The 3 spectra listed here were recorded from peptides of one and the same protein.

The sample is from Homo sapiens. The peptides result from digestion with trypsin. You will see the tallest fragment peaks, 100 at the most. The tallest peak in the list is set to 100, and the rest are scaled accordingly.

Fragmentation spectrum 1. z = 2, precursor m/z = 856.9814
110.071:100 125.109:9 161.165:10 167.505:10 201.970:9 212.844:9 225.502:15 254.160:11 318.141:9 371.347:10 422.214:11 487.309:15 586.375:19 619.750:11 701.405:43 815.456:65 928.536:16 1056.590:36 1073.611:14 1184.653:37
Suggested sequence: [+229.1629]-GSLVDNIQQHFLL
Assignment confidence: very high, 99%
Alternatives: none
Annotation: [(110.071, "imm H"), (487.309, "b3"), (586.375, "b4"), (701.405, "b5"), (815.456, "b6"), (928.536, "b7"), (1056.590, "b8"), (1184.653, "b9")]

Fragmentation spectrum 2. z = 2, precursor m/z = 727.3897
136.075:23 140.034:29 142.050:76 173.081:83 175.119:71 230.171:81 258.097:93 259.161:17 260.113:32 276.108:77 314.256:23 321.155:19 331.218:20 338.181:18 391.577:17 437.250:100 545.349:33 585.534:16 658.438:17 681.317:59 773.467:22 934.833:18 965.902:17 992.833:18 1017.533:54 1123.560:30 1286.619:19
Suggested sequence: [+229.1629]-TTLIDEDVYR
Assignment confidence: very high, 99%
Alternatives: none
Annotation: [(136.075, "imm Y"), (175.119, "y1"), (230.171, "cleaved tag"), (321.155, "y2-NH3"), (331.218, "b1"), (338.181, "y2"), (437.250, "y3"), (545.349, "b3"), (658.438, "b4"), (681.317, "y5"), (773.467, "b5"), (1017.533, "b7"), (1123.560, "y9")]

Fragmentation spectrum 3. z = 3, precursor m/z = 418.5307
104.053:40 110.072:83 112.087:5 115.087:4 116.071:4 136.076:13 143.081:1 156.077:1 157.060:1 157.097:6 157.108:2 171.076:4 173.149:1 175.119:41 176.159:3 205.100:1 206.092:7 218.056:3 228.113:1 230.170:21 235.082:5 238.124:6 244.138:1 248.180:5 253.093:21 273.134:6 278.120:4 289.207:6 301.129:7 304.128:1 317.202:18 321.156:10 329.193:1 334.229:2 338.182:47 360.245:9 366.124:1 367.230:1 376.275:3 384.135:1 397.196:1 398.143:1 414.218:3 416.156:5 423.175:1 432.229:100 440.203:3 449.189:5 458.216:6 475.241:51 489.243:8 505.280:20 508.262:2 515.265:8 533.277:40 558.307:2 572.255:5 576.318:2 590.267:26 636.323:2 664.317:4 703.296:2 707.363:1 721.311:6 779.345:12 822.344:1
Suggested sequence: [+229.1629]-SDTMDHYR
Assignment confidence: very high, 99%
Alternatives: none
Annotation: [(104.053, "imm M"), (110.072, "imm H"), (112.087, "imm R-NH3"), (136.076, "imm Y"), (157.108, "y1-H2O"), (175.119, "y1"), (230.170, "cleaved tag"), (238.124, "y3++"), (253.093, "int(DH)"), (273.134, "int(HY-CO)"), (289.207, "a1"), (301.129, "int(HY)"), (317.202, "b1"), (321.156, "y2-NH3"), (338.182, "y2"), (384.135, "int(MDH)"), (414.218, "b2-H2O"), (416.156, "int(DHY)"), (432.229, "b2"), (458.216, "y3-NH3"), (475.241, "y3"), (505.280, "a3"), (515.265, "b3-H2O"), (533.277, "b3"), (572.255, "y4-H2O"), (590.267, "y4"), (636.323, "a4"), (664.317, "b4"), (703.296, "y5-H2O"), (721.311, "y5"), (779.345, "b5")]

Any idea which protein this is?
Acidic fibroblast growth factor intracellular-binding protein (FIBP, O43427).

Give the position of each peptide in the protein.
TTLIDEDVYR (12-21), SDTMDHYR (54-61), GSLVDNIQQHFLL (153-165).

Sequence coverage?
That is 31 of 364 residues, so 9%.